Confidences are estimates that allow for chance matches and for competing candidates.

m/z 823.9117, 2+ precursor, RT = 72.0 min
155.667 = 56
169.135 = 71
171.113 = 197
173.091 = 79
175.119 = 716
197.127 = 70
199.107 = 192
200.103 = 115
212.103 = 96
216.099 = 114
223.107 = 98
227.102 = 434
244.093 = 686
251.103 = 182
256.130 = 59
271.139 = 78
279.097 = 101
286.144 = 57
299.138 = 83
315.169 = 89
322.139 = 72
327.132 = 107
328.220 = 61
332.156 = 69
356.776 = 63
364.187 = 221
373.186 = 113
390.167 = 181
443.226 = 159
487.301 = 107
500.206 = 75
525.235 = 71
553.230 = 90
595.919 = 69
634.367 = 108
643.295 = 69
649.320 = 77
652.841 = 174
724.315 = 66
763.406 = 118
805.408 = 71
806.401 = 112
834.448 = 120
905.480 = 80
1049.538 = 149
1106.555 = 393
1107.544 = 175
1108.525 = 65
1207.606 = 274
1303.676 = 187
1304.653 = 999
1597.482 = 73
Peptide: GGEVPTGGSAAQ[+0.9840]FGAAIR
Est. probability: 0.99
Modified residues: deamidation on Q12; Elemental formula: C70H111N21O25; Matched intensity: 58%; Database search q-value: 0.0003; Precursor neutral mass: 1645.809 Da
Fragment assignments: 169.14 [int. VP-CO], 171.11 [int. PT-CO], 175.12 [y1], 197.13 [int. VP], 199.11 [int. PT], 200.10 [int. GAA], 216.10 [a3], 244.09 [b3], 256.13 [int. PTG], 487.30 [y5], 634.37 [y6], 652.84 [y14 2+], 724.32 [b9-H2O], 763.41 [y7], 834.45 [y8], 905.48 [y9], 1049.54 [y11], 1106.56 [y12], 1207.61 [y13], 1304.65 [y14]

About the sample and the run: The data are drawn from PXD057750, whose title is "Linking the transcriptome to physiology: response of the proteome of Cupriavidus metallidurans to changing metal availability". Sample: Cupriavidus metallidurans CH34. Sample details: medium: Tris-buffered mineral salt medium with sodium gluconate. Peptides were generated by digestion with trypsin. MS2 spectra: HCD, acquired on Orbitrap Exploris 480.